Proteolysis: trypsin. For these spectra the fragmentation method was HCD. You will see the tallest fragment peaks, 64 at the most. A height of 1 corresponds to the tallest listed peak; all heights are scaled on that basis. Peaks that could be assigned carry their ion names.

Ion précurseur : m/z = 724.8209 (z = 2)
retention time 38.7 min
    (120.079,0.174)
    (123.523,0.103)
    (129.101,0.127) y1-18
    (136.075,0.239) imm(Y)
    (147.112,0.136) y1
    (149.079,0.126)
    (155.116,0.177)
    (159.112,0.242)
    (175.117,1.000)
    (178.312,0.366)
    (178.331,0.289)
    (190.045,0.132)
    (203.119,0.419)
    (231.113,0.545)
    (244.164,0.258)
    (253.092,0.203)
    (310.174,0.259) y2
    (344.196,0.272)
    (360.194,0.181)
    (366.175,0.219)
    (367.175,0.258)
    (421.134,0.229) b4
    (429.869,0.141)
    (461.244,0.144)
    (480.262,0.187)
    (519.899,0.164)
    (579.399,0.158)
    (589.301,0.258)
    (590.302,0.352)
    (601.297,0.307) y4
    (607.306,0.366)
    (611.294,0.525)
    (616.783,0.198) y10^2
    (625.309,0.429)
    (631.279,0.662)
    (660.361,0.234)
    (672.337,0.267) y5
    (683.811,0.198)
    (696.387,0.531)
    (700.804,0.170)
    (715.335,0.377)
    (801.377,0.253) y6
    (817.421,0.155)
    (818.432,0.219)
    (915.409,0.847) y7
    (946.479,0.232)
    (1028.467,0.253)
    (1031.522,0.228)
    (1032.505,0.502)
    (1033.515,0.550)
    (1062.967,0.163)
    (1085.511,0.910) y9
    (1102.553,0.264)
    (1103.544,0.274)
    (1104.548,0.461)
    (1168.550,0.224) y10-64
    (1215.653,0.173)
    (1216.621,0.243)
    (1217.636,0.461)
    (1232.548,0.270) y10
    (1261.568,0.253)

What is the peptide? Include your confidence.
DTM[+15.9949]GLNEAYQYK
Match confidence: 99%

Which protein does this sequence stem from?
Glycosyltransferase family 90 protein (Rt10032_c02g1118, A0A511K9S3, Rhodotorula toruloides), residues 571 to 582 (other genes whose proteins hold it: 2).

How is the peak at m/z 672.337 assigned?
Ion y5 is the peak at m/z 672.337: the last 5 residues (AYQYK), charge 1+.